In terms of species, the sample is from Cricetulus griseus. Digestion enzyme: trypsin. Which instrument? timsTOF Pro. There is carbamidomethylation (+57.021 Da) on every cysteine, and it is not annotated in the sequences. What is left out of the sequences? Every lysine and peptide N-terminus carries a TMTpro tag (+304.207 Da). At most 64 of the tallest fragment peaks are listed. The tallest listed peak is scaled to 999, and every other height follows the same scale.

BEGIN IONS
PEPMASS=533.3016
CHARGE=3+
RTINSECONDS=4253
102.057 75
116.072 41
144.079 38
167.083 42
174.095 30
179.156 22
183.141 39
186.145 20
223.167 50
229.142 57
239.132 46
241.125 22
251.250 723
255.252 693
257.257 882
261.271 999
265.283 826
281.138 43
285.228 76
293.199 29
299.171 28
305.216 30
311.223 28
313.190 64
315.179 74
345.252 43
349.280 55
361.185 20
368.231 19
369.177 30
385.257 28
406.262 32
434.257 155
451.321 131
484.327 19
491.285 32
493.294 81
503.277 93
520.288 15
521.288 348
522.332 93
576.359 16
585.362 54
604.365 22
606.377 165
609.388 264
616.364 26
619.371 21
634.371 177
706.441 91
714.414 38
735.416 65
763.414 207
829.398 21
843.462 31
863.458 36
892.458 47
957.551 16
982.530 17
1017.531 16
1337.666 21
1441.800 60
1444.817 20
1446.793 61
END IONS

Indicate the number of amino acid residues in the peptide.
A total of 9 residues.

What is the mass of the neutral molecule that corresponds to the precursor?
1596.883 Da, from (m/z − 1.00728) × 3.

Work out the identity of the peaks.
tag ion: 305.216
a1: 406.262
b1: 434.257
y1: 451.321
a2: 493.294
b2-H2O: 503.277
b2: 521.288
a3: 606.377
y3: 609.388
b3-H2O: 616.364
b3: 634.371
y4: 706.441
a4: 735.416
b4: 763.414
b5: 892.458

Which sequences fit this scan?
ESIEEPSAK
Estimated confidence: 0.99
Other contenders: none close